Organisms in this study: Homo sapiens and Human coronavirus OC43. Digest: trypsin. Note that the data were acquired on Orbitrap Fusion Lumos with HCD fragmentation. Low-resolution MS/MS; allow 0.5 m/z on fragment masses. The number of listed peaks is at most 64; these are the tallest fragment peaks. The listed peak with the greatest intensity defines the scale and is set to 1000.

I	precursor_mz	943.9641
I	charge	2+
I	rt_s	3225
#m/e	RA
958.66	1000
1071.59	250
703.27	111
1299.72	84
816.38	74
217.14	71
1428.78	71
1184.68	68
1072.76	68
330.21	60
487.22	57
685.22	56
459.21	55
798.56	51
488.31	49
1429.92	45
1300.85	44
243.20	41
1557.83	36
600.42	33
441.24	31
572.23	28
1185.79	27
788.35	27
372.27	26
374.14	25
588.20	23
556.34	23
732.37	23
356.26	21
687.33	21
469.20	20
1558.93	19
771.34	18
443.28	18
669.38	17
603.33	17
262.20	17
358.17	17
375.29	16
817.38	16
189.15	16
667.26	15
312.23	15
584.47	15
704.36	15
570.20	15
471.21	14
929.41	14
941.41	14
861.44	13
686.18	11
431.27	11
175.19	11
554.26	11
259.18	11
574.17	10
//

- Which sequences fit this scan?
  (+57.02)-QC(+57.02)LENQQLIMQRATP, probable

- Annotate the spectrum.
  [(217.14, "y2"), (441.24, "b3-H2O"), (459.21, "b3"), (572.23, "y5"), (588.20, "b4"), (685.22, "b5-NH3"), (686.18, "b5-NH3+i"), (703.27, "y6"), (704.36, "y6+i"), (798.56, "y7-H2O"), (816.38, "y7"), (817.38, "y7+i"), (958.66, "b7"), (1071.59, "b8"), (1072.76, "b8+i"), (1184.68, "b9"), (1299.72, "y11"), (1300.85, "y11+i"), (1428.78, "y12"), (1429.92, "y12+i")]

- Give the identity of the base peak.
  m/z 958.66 represents b7, namely the first 7 residues (QCLENQQ), charge 1+.